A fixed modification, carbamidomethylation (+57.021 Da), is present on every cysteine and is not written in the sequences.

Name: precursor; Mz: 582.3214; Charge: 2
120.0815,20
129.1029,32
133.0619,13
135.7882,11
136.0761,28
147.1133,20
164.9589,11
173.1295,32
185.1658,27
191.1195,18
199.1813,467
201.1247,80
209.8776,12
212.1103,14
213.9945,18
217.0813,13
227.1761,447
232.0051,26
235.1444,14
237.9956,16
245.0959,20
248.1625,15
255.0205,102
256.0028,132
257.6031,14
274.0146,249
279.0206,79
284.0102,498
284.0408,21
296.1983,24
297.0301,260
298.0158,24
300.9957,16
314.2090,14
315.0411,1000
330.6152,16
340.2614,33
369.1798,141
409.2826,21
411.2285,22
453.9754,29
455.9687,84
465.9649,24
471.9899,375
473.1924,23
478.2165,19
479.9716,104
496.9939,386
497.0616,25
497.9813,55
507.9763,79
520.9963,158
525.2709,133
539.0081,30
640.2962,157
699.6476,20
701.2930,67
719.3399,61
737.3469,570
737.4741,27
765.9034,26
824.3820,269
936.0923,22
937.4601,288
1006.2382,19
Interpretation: LLLSPN[+0.9840]NYTK
Conf.: confident
Error: +4.2 ppm; Bonds covered: 8 of 9; Neutral mass: 1162.628 Da
Peak labels:
129.1029  y_1-H2O
136.0761  immonium Y
147.1133  y_1
199.1813  a_2
227.1761  b_2
248.1625  y_2
296.1983  int(LLS-H2O)
314.2090  int(LLS)
340.2614  b_3
369.1798  y_6++
409.2826  b_4-H2O
411.2285  y_3
525.2709  y_4
640.2962  y_5
719.3399  y_6-H2O
737.3469  y_6
824.3820  y_7
937.4601  y_8

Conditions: The sample was taken from Homo sapiens. The sample was digested using trypsin. Acquired with HCD fragmentation.